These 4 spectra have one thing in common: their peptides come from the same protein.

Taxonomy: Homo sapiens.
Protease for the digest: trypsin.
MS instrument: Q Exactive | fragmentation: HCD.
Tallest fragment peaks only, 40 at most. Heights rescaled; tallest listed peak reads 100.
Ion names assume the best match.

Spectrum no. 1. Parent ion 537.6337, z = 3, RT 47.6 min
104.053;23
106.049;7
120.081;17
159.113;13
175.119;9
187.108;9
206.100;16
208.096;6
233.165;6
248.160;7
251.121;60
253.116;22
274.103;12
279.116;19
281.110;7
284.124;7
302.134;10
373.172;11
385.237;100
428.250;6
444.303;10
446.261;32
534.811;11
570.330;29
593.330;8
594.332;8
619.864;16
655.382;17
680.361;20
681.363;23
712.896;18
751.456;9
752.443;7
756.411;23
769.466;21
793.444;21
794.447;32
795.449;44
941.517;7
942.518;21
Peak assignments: 175.119 = y1 +R, 444.303 = y3 +LR, 769.466 = y6 +PLD, 385.237 = y6^2+, 534.811 = y9^2+ +ALD, 570.330 = y10^2+ +A, 619.864 = y11^2+ +V, 655.382 = y12^2+ +A, 712.896 = y13^2+ +D, 756.411 = y14^2+ +S, 187.108 = b2 +VS, 302.134 = b3 +D, 373.172 = b4 +A, 751.456 = y6-H2O, 752.443 = y6-NH3, 284.124 = b3-H2O, 159.113 = a2, 274.103 = internal SDA
Candidates:
1. VSDAVAALDPLDLRR [high, 99%]
Likely also present: MFLSFPTTK, charge 2, m/z 536.28; its peaks: 248.160 = y2, 279.116 = b2, 446.261 = y4, 593.330 = y5, 680.361 = y6, 793.444 = y7

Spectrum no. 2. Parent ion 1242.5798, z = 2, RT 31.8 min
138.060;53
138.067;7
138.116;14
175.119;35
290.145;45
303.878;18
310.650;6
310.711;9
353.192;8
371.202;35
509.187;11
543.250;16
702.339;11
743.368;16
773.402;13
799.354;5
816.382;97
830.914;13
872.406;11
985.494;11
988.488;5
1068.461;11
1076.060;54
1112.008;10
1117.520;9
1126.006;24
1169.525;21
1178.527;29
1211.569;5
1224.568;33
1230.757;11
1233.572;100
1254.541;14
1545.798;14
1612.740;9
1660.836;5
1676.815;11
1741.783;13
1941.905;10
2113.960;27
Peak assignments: 371.202 = y3 +HSK, 543.250 = y5 +GD, 743.368 = y7 +TV, 872.406 = y8 +E, 985.494 = y9 +I, 1545.798 = y13, 773.402 = y13^2+, 1660.836 = y14 +D, 830.914 = y14^2+, 988.488 = y17^2+ +ISD, 1117.520 = y19^2+ +EE, 509.187 = b4, 1612.740 = b13, 1741.783 = b14 +E, 1941.905 = b16 +TV, 2113.960 = b18 +GD, 1126.006 = b19^2+ +H, 1169.525 = b20^2+ +S, 353.192 = y3-H2O, 1233.572 = precursor-H2O^2+
Candidates:
1. SYEEISDDERFKIETVGDHSK [high, 99%]

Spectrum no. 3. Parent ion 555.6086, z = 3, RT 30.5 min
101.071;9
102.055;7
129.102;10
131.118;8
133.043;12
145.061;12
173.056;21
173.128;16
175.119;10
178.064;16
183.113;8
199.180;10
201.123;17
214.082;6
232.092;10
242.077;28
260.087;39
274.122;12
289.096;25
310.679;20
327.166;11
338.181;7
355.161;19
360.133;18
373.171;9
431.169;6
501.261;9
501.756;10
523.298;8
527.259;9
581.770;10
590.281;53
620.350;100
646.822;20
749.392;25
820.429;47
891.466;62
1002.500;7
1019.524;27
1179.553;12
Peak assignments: 175.119 = y1 +R, 338.181 = y2 +Y, 523.298 = y4 +GK, 620.350 = y5 +P, 310.679 = y5^2+, 749.392 = y6 +E, 820.429 = y7 +A, 891.466 = y8 +A, 1019.524 = y9 +Q, 1179.553 = y10 +C[Carbamidomethyl], 590.281 = y10^2+, 646.822 = y11^2+ +I, 173.056 = b2 +DG, 260.087 = b3 +S, 373.171 = b4 +L, 1002.500 = y9-NH3, 501.261 = y9-H2O^2+, 501.756 = y9-NH3^2+, 581.770 = y10-NH3^2+, 242.077 = b3-H2O, 355.161 = b4-H2O, 145.061 = a2, 232.092 = a3, 173.128 = internal SL-CO, 183.113 = internal SL-H2O, 201.123 = internal SL, 274.122 = internal IC[Carbamidomethyl], 289.096 = internal C[Carbamidomethyl]Q, 360.133 = internal C[Carbamidomethyl]QA, 431.169 = internal C[Carbamidomethyl]QAA, 101.071 = imm Q, 102.055 = imm E, 133.043 = imm C(cam)
Candidates:
1. DGSLIC[Carbamidomethyl]QAAEPGKYR [high, 99%]

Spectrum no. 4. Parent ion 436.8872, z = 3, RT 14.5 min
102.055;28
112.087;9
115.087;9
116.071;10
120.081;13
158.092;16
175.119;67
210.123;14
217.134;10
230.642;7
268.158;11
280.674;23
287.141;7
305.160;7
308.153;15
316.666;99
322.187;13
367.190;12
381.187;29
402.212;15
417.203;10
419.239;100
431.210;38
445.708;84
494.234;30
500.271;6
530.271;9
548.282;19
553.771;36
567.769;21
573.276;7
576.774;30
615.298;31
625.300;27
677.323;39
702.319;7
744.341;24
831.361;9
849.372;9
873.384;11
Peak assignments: 175.119 = y1 +R, 322.187 = y2 +F, 419.239 = y3 +P, 210.123 = y3^2+, 548.282 = y4 +E, 677.323 = y5 +E, 849.372 = y7 +GD, 576.774 = y9^2+ +FR, 230.642 = b3^2+ +RFR, 316.666 = b5^2+ +GD, 381.187 = b6^2+ +E, 445.708 = b7^2+ +E, 494.234 = b8^2+ +P, 567.769 = b9^2+ +F, 158.092 = y1-NH3, 305.160 = y2-NH3, 402.212 = y3-NH3, 530.271 = y4-H2O, 831.361 = y7-H2O, 500.271 = b4-NH3, 615.298 = b5-NH3, 308.153 = b5-NH3^2+, 744.341 = b6-NH3, 873.384 = b7-NH3, 431.210 = precursor-NH3^3+, 102.055 = imm E, 112.087 = imm R-NH3, 120.081 = imm F
Candidates:
1. RFRGDEEPFR [high, 99%]

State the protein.
Myomesin-2 (MYOM2, P54296).

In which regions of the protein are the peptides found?
DGSLICQAAEPGKYR (190-204), RFRGDEEPFR (248-257), VSDAVAALDPLDLRR (471-485), SYEEISDDERFKIETVGDHSK (946-966).

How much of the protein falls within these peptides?
The covered part amounts to 61 of 1465 residues (4%).